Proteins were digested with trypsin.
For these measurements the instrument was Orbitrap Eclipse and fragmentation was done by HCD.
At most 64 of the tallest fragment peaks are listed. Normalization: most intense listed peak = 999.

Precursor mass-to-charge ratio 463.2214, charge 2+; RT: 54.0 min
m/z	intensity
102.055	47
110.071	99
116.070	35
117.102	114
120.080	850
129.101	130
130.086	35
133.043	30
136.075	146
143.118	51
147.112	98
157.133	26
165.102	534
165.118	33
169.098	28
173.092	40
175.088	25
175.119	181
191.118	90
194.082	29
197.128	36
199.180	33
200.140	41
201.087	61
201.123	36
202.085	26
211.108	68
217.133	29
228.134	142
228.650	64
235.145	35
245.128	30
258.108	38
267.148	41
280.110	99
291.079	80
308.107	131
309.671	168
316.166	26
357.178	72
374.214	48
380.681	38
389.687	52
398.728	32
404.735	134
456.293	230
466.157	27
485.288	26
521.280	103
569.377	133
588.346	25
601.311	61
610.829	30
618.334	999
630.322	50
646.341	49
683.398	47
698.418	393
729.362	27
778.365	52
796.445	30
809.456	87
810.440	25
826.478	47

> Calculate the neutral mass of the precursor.
Take the m/z, subtract 1.00728, multiply what remains by 2, and you get 924.428 Da.

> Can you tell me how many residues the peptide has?
The peptide is 7 residues long.

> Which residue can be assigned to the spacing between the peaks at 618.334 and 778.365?
Peak-to-peak difference 160.031; matches cysteine (C) with carbamidomethylation, residue mass 160.031.

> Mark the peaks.
175.119 y1 | 374.214 y3 | 521.280 y4 | 618.334 y5 | 309.671 y5++ | 778.365 y6 | 389.687 y6++ | 308.107 b2 | 601.311 y5-NH3 | 280.110 a2 | 217.133 int. PF-CO | 245.128 int. PF | 316.166 int. PFA | 120.080 imm(F) | 133.043 imm(C(cam))

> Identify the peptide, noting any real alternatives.
FC(cam)PFAQR
Probability correct: 0.99